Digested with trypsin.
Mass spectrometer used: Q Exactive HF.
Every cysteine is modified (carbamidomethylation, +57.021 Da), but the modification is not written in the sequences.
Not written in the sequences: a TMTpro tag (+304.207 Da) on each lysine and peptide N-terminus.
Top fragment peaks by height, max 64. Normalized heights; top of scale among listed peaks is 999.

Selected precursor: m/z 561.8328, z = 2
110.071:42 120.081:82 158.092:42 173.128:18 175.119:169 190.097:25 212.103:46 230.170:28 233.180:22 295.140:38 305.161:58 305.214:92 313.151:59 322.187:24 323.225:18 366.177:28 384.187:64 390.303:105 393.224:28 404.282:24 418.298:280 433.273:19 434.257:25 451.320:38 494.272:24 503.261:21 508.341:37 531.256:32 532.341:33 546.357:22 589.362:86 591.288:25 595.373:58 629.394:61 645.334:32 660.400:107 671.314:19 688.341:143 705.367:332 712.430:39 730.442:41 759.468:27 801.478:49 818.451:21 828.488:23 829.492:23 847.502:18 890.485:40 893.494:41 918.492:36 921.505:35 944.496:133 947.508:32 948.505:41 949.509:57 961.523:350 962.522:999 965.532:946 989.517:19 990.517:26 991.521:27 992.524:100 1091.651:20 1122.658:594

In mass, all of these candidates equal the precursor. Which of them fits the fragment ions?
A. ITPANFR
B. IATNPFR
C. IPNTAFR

C, sequence IPNTAFR. Ion types: b and y; matched: 5 for A, 5 for B and 9 for C.

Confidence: confident, 99%
Annotation: 120.08 = immonium F, 158.09 = y1-NH3, 175.12 = y1, 295.14 = internal-PNT-H2O, 305.16 = y2-NH3, 305.21 = intact tag, 313.15 = internal-PNT, 322.19 = y2, 384.19 = internal-PNTA, 390.30 = a1, 393.22 = y3, 418.30 = b1, 494.27 = y4, 531.26 = internal-PNTAF, 591.29 = y5-NH3, 629.39 = b3, 688.34 = y6-NH3, 705.37 = y6, 712.43 = b4-H2O, 730.44 = b4, 801.48 = b5, 1122.66 = prec